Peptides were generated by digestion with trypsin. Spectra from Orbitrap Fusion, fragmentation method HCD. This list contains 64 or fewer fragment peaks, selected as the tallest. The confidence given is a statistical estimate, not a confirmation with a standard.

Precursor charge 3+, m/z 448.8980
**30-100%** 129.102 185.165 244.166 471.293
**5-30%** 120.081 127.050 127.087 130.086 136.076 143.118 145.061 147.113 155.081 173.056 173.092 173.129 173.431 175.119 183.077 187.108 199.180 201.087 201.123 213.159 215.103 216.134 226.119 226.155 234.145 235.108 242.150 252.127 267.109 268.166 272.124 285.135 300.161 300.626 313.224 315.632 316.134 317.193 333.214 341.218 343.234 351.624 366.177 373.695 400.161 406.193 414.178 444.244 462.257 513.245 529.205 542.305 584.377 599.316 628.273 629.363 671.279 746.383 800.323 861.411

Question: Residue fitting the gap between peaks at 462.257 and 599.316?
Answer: The residue matching the gap of 137.059 is histidine (H), residue mass 137.059.

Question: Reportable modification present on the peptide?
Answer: No modification to report.

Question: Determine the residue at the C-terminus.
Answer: K (lysine).

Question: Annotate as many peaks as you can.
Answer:
y1 +K 147.113
y2 +S 234.145
y3 +V 333.214
y4 +E 462.257
y5 +H 599.316
y5++ 300.161
y6++ +F 373.695
y7 +D 861.411
b2 +LV 213.159
y1-H2O 129.102
y1-NH3 130.086
y2-H2O 216.134
y4-H2O 444.244
a2 185.165
int VGD 272.124
int HEV 366.177
int DFH 400.161
int FHE 414.178
int FHEV 513.245
int DFHE 529.205
imm F 120.081

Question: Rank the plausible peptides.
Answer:
1) LVGDVDFHEVSK, probability 99%

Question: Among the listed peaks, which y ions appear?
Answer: y1, y2, y3, y4, y5, y6 and y7.

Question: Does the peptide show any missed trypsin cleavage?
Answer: No, none.

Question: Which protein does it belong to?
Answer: Uncharacterized protein (BVRB_2g045600, A0A0J8BES3, Beta vulgaris), residues 255 to 266.

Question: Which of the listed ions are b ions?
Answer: b2.